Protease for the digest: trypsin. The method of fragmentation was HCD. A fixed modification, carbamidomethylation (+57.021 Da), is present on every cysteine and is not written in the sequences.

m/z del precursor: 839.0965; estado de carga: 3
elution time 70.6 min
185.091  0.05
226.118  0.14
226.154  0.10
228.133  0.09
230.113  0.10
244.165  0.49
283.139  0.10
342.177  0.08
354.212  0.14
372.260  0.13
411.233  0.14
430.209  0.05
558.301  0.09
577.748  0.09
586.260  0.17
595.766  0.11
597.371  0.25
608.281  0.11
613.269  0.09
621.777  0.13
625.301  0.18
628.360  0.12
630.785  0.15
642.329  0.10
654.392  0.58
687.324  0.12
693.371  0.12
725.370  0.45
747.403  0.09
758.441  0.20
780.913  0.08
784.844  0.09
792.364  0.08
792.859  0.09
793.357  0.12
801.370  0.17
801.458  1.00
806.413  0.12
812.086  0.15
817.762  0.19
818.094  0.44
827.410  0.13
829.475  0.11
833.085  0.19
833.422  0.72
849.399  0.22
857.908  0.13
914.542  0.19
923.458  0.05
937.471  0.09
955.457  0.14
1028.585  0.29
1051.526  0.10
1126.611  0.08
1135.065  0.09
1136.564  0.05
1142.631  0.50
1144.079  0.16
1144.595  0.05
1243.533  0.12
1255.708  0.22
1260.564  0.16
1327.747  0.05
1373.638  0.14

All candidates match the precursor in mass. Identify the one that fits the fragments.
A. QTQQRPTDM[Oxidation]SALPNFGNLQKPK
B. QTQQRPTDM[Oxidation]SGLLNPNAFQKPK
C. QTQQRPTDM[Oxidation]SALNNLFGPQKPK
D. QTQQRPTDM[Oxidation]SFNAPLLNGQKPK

Result: C, QTQQRPTDM[Oxidation]SALNNLFGPQKPK.

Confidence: very high, 99%
Annotated peaks: 244.165 y2, 372.260 y3, 597.371 y5, 654.392 y6, 801.458 y7, 914.542 y8, 1028.585 y9, 1142.631 y10, 1255.708 y11, 628.360 y11++, 780.913 y14++, 937.471 y17++, 230.113 b2, 642.329 b5, 955.457 b8, 1260.564 b11, 630.785 b11++, 1373.638 b12, 687.324 b12++, 801.370 b14++, 857.908 b15++, 1136.564 b20++, 226.154 y2-H2O, 1135.065 y20-NH3++, 625.301 b5-NH3, 586.260 b10-H2O++, 1243.533 b11-NH3, 621.777 b11-H2O++, 792.364 b14-H2O++, 792.859 b14-NH3++, 849.399 b15-NH3++, 817.762 precursor-CH4SO+++, 833.085 precursor-H2O+++, 833.422 precursor-NH3+++, 226.118 int(PQ), 228.133 int(LN), 283.139 int(GPQ), 342.177 int(LNN), 354.212 int(PQK), 411.233 int(GPQK), 430.209 int(FGPQ), 793.357 b14-NH3++ iso1, 818.094 precursor-CH4SO+++ iso1